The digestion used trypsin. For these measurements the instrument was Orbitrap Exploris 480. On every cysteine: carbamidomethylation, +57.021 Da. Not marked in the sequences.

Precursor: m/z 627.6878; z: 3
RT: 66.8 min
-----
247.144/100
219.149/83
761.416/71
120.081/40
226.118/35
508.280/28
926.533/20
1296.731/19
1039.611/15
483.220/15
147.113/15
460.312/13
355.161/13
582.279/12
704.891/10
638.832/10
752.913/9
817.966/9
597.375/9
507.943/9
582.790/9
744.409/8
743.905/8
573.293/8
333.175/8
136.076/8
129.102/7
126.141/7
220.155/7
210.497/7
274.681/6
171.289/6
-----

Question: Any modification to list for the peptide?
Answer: None to report.

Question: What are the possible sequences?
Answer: VFIPQEQLTDLHTLVK, probability 0.99

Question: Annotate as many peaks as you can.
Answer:
147.113	y1
460.312	y4
597.375	y5
926.533	y8
1039.611	y9
1296.731	y11
761.416	y13++
817.966	y14++
247.144	b2
129.102	y1-H2O
752.913	y13-NH3++
219.149	a2
226.118	internal PQ
355.161	internal PQE
483.220	internal PQEQ
120.081	immonium F

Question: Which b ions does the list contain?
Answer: b2.

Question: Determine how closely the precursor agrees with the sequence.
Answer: The calculated value is m/z 627.6875, and the resulting error is +0.4 ppm.

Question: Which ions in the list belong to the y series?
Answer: y1, y4, y5, y8, y9, y11, y13 and y14.